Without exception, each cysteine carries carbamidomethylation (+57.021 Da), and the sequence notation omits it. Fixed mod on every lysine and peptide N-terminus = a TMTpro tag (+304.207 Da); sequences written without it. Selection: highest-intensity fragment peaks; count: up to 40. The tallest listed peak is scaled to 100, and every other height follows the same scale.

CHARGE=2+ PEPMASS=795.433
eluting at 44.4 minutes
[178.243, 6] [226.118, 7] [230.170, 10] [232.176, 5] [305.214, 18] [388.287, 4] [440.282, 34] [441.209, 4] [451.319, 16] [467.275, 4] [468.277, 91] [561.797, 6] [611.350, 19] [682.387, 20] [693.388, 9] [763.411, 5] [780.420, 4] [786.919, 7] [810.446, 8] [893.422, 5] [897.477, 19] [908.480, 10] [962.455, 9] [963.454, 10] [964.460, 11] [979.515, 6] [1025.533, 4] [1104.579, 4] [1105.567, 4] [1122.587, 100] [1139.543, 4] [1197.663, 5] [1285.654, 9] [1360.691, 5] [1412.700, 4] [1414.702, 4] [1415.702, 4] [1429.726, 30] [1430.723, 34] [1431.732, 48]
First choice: YPQSQACK
Reliability: confident, 99%
Chemical formula: C57[13C]14H114N14[15N]4O20S
Calculated mass: 1588.8529 Da
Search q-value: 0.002
Protein match: Cytoplasmic dynein 1 heavy chain 1 (DYNC1H1, Q14204)
Taxon: Homo sapiens
Precursor neutral mass: 1588.851 Da
Stretches of unproven order: none
Identified fragments: internal-PQ 226.118 | tag ion 305.214 | a1 440.282 | internal-PQSQ 441.209 | y1 451.319 | b1 468.277 | y7^2+ 561.797 | y2 611.350 | y3 682.387 | b3 693.388 | b4 780.420 | parent-17^2+ 786.919 | y4 810.446 | y5 897.477 | b5 908.480 | b6 979.515 | y6 1025.533 | y7-18 1104.579 | y7-17 1105.567 | y7 1122.587 | b7 1139.543

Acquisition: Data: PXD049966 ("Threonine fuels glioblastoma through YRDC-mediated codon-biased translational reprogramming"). Origin (species): Homo sapiens. The sample: strain: GSC456; material: glioblastoma stem cells; health: glioblastoma; fraction: 04. The digesting enzyme was trypsin. Mass spectrometer Orbitrap Fusion Lumos, fragmentation HCD.